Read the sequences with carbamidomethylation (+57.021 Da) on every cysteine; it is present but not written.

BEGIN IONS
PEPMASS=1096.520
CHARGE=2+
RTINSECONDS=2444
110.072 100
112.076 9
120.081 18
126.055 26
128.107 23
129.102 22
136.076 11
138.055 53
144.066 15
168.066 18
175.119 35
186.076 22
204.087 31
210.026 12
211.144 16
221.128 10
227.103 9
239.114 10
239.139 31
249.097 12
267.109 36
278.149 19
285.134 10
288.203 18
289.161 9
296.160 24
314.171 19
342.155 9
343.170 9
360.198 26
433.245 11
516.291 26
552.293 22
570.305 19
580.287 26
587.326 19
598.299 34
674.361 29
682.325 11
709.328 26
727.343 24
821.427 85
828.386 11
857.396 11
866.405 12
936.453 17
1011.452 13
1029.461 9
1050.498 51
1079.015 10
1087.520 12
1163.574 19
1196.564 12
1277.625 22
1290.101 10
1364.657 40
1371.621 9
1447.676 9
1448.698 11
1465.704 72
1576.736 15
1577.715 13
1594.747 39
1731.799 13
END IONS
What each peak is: 175.119 is y1+; 289.161 is y2+; 360.198 is y3+; 516.291 is y5+; 587.326 is y6+; 674.361 is y7+; 821.427 is y8+; 936.453 is y9+; 1050.498 is y10+; 1163.574 is y11+; 1277.625 is y12+; 1364.657 is y13+; 1465.704 is y14+; 1594.747 is y15+; 1731.799 is y16+; 866.405 is y16++; 314.171 is b3+; 598.299 is b5+; 727.343 is b6+; 828.386 is b7+; 1029.461 is b9+; 1371.621 is b12+; 343.170 is y3-NH3+; 570.305 is y6-NH3+; 1576.736 is y15-H2O+; 1577.715 is y15-NH3+; 857.396 is y16-H2O++; 239.139 is b2-H2O+; 296.160 is b3-H2O+; 580.287 is b5-H2O+; 709.328 is b6-H2O+; 1011.452 is b9-H2O+; 128.107 is a1+; 1087.520 is precursor-H2O++; 239.114 is internal-HE-CO; 249.097 is internal-HE-H2O; 267.109 is internal-HE; 285.134 is internal-FH; 342.155 is internal-GFH; 110.072 is imm. H; 120.081 is imm. F
Leading candidate: (ac)-LTGFHETSNINDFSAGVANR - confident
PTMs: acetylation on the N-terminus
Precursor neutral mass: 2191.025 Da
Stretches of unproven order: L1-G3, G16-V17

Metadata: The material is from Homo sapiens. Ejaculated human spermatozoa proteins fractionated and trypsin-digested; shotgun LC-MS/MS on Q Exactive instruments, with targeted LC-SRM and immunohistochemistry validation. Sample details: material: ejaculated spermatozoa. Proteolysis: trypsin. Peptide fragmentation: HCD.